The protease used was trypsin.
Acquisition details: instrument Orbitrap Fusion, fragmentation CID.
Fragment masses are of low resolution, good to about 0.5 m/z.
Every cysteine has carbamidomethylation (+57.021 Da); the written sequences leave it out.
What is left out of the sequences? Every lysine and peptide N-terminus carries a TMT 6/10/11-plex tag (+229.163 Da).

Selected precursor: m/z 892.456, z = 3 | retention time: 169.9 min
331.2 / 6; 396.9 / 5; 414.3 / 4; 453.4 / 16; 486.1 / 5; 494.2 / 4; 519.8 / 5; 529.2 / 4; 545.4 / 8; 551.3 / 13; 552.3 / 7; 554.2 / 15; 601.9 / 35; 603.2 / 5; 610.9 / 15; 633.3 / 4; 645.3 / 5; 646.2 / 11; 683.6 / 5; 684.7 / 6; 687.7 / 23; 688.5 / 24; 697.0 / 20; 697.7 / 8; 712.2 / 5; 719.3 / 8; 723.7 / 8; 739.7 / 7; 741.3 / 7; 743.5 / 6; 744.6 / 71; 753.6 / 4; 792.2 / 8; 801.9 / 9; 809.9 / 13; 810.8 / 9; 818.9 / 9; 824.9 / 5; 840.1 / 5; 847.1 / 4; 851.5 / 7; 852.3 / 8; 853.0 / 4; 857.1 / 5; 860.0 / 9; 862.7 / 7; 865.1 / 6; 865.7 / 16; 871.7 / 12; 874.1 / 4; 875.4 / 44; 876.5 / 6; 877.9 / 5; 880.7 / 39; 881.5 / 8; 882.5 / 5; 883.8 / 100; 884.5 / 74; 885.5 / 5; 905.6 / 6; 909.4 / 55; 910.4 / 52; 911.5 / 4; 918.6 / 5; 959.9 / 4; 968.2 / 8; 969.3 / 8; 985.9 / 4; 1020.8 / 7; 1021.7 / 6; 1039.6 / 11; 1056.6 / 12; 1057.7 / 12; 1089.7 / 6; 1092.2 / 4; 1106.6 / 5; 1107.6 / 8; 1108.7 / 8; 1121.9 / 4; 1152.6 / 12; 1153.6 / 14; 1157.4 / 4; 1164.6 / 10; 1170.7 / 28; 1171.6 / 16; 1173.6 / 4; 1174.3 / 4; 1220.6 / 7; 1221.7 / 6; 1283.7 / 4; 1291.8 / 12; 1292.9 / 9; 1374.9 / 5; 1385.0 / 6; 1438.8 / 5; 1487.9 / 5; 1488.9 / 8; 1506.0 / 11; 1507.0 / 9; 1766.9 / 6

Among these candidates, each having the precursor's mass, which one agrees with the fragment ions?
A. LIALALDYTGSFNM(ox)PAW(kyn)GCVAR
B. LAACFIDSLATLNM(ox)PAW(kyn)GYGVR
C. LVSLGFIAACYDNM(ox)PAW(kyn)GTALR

B, namely LAACFIDSLATLNM(ox)PAW(kyn)GYGVR. Matching b and y ions: 1 for A, 21 for B and 3 for C.

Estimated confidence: strong
Annotated peaks: y(3) at 331.2 | b(2) at 414.3 | b(6)++ at 453.4 | y(4) at 494.2 | y(5) at 551.3 | y(5) iso1 at 552.3 | b(9)++ at 610.9 | b(4) at 645.3 | b(11)++ at 697.0 | y(6) at 741.3 | b(12)-H2O++ at 744.6 | b(12)++ at 753.6 | b(5) at 792.2 | b(14)-H2O++ at 875.4 | b(14)++ at 883.8 | b(6) at 905.6 | y(8) at 909.4 | b(16)++ at 968.2 | b(7) at 1020.8 | y(9)-NH3 at 1039.6 | y(9) at 1056.6 | b(8)-H2O at 1089.7 | b(8) at 1107.6 | y(10)-H2O at 1152.6 | y(10)-NH3 at 1153.6 | y(10) at 1170.7 | y(10) iso1 at 1171.6 | b(9) at 1220.6 | b(9) iso1 at 1221.7 | y(11) at 1283.7 | b(10) at 1291.8 | b(10) iso1 at 1292.9 | b(12) at 1506.0 | b(12) iso1 at 1507.0 | b(14) at 1766.9